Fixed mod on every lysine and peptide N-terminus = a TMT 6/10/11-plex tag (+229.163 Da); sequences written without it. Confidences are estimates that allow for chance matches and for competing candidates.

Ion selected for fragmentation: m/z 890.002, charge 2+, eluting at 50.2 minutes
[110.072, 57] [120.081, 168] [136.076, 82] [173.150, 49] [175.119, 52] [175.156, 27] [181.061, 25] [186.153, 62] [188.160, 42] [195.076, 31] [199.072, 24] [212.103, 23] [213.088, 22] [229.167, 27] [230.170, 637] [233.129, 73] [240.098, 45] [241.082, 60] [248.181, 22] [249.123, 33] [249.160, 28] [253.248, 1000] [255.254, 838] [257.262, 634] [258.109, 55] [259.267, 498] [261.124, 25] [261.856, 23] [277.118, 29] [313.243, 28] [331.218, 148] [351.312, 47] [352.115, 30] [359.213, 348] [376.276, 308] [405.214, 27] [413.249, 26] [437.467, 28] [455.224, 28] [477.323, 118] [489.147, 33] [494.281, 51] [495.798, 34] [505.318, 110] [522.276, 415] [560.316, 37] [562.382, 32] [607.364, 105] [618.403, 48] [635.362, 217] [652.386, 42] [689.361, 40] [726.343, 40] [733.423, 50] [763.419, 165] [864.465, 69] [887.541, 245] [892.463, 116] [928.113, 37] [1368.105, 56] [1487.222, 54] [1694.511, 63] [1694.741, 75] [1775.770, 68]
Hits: {"EYIQEPATIEK": 0.99}
Modified residues: only the fixed ones; Elemental formula: C75[13C]8H133N15[15N]2O25; Calculated monoisotopic mass: 1777.9868 Da; Matched intensity: 38%; Protein match: Mitochondrial ATP synthase subunit G protein (KIW84_070559, A0A9D4ZUL7); Position in protein: 36-46; Precursor neutral mass: 1777.989 Da
Annotated peaks: [(136.076, "Imm-Y"), (230.170, "whole tag"), (331.218, "a1"), (359.213, "b1"), (376.276, "y1"), (405.214, "int(YIQ)"), (494.281, "a2"), (505.318, "y2"), (522.276, "b2"), (607.364, "a3"), (618.403, "y3"), (635.362, "b3"), (763.419, "b4"), (864.465, "a5"), (887.541, "y6"), (892.463, "b5")]

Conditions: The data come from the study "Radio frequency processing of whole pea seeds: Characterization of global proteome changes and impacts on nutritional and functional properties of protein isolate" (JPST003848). Taxon: Lathyrus oleraceus subsp. oleraceus. Recorded for this sample: material: seed protein isolate. The enzyme used for digestion was trypsin. Instrument | Q Exactive.